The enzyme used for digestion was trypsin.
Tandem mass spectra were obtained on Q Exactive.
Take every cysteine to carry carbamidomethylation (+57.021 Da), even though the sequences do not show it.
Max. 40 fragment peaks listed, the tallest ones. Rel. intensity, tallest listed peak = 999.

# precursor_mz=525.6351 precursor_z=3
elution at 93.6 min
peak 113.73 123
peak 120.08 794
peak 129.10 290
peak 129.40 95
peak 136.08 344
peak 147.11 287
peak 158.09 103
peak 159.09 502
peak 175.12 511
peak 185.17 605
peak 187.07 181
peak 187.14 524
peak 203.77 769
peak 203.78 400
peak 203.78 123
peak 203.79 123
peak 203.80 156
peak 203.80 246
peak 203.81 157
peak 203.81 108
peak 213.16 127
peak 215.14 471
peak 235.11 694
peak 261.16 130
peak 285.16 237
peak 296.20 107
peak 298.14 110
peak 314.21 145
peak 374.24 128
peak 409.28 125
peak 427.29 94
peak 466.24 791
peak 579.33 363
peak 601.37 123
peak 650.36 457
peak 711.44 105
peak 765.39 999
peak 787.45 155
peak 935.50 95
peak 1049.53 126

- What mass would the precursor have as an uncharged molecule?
  1573.883 Da, found by subtracting 1.00728 from the m/z and multiplying the difference by 3.

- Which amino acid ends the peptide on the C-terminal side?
  R, that is, arginine.

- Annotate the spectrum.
  175.12: y_1+ +R
466.24: y_3+ +YQ
579.33: y_4+ +I
650.36: y_5+ +A
765.39: y_6+ +D
935.50: y_8+ +AV
1049.53: y_9+ +N
213.16: b_2+ +VI
314.21: b_3+ +T
427.29: b_4+ +L
711.44: b_7+ +VNA
158.09: y_1-NH3+
296.20: b_3-H2O+
409.28: b_4-H2O+
185.17: a_2+
187.07: int(DA)
187.14: int(IT-CO)
215.14: int(IT)
285.16: int(VNA)
136.08: imm(Y)

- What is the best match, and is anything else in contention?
  1) VITLVNAVDAIYQR (confidence 0.99)

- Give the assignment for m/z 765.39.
  Ion: y_6+. m/z: 765.39. Corresponds to the last 6 residues (DAIYQR), charge 1+.

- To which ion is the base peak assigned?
  m/z 765.39 is labelled y_6+, which refers to the last 6 residues (DAIYQR), charge 1+.

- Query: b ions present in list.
  b2, b3, b4 and b7.

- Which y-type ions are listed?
  y1, y3, y4, y5, y6, y8 and y9.